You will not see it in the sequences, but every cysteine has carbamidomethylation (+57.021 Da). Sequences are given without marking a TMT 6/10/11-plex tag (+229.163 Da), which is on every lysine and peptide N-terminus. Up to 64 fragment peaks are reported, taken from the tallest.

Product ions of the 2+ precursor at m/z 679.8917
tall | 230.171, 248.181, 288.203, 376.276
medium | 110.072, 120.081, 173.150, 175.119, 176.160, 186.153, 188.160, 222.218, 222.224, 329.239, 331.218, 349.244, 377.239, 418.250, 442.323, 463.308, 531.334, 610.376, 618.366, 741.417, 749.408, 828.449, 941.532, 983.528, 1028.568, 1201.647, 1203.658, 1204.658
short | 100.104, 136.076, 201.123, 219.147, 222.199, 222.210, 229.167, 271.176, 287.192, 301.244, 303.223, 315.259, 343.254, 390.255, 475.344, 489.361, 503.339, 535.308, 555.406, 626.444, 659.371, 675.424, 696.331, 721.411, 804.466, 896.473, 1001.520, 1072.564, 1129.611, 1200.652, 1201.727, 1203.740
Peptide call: TSLSMFSK (confidence 99%)
Molecular formula: C55[13C]8H105N11[15N]2O17S | Mass error: +0.5 ppm | Cleavages seen: 7 of 7 | Taxon: Mus musculus | Precursor neutral mass: 1357.769 Da
What each peak is: intact tag (230.171), y1+ (376.276), b4+ (618.366), y5+ (828.449), b2+ (418.250), y2+ (463.308), b1+ (331.218), y3+ (610.376), b5+ (749.408), Imm-F (120.081), y7+ (1028.568), y4+ (741.417), b3+ (531.334), y6+ (941.532), b6+ (896.473), a1+ (303.223), a3+ (503.339), a5+ (721.411), a2+ (390.255)

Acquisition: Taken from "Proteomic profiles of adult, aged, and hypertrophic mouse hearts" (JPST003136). Sample source (organism): Mus musculus. The study examines how protein isoform usage in the mouse heart changes with age and with isoproterenol-induced pathological hypertrophy, compared with the fetal gene program. Adult and aged mice of both sexes received saline or isoproterenol by osmotic pump for 7 or 14 days. Left ventricle proteomes were multiplexed with TMT 10-plex. Sample details: strain: C57BL/6J; material: heart left ventricle. Protein digestion was performed with trypsin. The instrument in this experiment was Q Exactive; ions were fragmented by HCD.